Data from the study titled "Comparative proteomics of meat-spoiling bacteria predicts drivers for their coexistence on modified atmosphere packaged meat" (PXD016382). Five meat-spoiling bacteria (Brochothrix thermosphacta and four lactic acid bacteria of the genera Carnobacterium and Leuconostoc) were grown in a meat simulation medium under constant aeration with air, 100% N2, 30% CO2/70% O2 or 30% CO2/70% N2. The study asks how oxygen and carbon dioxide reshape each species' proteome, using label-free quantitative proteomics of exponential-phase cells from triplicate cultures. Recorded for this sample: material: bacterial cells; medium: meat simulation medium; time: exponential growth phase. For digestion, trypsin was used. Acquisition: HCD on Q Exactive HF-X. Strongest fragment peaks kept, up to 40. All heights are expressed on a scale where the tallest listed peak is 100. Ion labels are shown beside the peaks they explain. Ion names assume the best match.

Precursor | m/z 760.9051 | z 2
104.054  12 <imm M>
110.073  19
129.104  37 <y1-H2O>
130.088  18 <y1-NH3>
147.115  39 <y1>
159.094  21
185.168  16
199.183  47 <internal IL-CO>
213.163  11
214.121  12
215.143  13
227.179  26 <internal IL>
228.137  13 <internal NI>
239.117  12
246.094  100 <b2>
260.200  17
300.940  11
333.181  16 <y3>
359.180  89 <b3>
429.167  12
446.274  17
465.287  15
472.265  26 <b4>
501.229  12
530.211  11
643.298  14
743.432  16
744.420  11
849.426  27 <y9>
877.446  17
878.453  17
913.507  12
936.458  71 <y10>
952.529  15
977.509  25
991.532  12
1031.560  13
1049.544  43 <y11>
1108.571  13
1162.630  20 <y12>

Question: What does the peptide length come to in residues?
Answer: The peptide has 15 residues.

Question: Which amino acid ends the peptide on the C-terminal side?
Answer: K, lysine.

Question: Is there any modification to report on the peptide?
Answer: The answer is no.

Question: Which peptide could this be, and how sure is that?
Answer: {"MNILISGGTGMIGEK": "firm"}